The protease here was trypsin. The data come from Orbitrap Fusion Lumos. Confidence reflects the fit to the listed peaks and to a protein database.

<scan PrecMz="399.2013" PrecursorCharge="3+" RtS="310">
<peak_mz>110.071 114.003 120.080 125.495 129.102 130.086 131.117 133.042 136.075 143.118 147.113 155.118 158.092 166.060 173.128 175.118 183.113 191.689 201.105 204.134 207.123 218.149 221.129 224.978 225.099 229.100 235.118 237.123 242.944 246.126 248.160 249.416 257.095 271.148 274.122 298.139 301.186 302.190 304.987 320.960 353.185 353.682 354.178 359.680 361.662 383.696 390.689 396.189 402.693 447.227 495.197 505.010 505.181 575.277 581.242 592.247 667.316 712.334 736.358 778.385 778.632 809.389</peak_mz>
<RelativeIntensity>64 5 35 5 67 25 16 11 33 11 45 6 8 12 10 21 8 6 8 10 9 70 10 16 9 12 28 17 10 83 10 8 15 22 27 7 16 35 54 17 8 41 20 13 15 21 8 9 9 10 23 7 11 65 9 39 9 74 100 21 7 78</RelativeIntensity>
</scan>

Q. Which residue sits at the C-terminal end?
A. K, that is, lysine.

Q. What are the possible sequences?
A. IC(cam)LPHGAGGDAK
ID confidence: confident

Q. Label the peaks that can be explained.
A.
* 110.071 = H immonium
* 129.102 = y1-H2O
* 130.086 = y1-NH3
* 133.042 = C(cam) immonium
* 147.113 = y1
* 218.149 = y2
* 246.126 = a2
* 274.122 = b2
* 396.189 = y9-H2O(2+)
* 447.227 = y5
* 575.277 = y7
* 712.334 = y8
* 809.389 = y9

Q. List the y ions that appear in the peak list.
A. y1, y2, y5, y7, y8 and y9.